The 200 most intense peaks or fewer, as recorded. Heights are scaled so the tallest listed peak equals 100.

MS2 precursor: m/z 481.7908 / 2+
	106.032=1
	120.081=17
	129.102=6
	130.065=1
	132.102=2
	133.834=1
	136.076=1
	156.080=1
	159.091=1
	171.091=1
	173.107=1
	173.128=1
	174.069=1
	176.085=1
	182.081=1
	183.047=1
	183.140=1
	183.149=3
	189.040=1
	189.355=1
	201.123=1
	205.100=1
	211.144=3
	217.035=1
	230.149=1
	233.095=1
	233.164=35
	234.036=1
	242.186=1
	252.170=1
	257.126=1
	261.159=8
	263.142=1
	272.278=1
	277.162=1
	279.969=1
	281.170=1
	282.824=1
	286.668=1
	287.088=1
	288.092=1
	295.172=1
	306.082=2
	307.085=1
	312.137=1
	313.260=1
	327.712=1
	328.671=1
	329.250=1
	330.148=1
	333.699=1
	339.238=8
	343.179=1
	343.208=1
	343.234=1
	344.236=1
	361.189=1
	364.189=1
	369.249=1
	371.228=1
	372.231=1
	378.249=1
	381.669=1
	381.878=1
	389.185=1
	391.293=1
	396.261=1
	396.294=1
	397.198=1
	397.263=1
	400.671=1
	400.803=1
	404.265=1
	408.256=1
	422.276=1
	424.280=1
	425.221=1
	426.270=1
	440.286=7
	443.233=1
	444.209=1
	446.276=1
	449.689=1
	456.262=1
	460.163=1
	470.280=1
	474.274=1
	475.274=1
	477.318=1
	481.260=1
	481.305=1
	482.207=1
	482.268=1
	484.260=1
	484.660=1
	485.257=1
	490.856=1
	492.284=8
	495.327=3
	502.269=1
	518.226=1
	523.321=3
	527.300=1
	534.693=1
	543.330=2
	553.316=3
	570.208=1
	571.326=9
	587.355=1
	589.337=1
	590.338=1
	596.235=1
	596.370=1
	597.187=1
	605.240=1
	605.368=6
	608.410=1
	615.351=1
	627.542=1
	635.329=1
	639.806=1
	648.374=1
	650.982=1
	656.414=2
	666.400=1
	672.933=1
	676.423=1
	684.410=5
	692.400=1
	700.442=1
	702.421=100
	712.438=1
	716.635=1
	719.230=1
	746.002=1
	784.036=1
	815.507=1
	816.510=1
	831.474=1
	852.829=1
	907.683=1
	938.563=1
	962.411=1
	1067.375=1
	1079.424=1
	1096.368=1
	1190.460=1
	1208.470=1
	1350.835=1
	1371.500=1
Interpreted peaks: 120.08 F immonium | 132.10 y1 | 183.15 int LP-CO | 205.10 int TM-CO | 211.14 int LP | 230.15 int KT | 233.10 int TM | 233.16 a2 | 242.19 int LK | 261.16 b2 | 263.14 y2 | 339.24 int PLK | 343.18 int KTM-H2O | 343.23 int LKT | 344.24 int LKT isotope | 361.19 int KTM | 364.19 y3 | 408.26 y7++ | 440.29 int PLKT | 474.27 y4-H2O | 475.27 y4-H2O isotope | 492.28 y4 | 571.33 int PLKTM | 587.36 y5-H2O | 605.37 y5 | 684.41 y6-H2O | 700.44 b6 | 702.42 y6 | 815.51 y7 | 816.51 y7 isotope | 831.47 b7
Shortlist: {"FLPLKTML": "very strong, 99%"}
PTMs: none | Formula: C47H79N9O10S | Precursor mass error: -0.0 ppm | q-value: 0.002 | Protein: mRNA-capping enzyme (RNGTT, O60942) | Taxon: Homo sapiens | Order not shown by the fragments: none

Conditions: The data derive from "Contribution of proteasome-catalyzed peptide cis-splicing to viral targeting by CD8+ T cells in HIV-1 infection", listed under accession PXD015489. Organism(s): Homo sapiens. The sample: strain: C8166; material: T cell line cells; treatment: uninfected; extract: HLA class I-bound peptides (W6/32 immunoprecipitation). Prep note: protease digestion skipped. MS instrument: Orbitrap Fusion Lumos.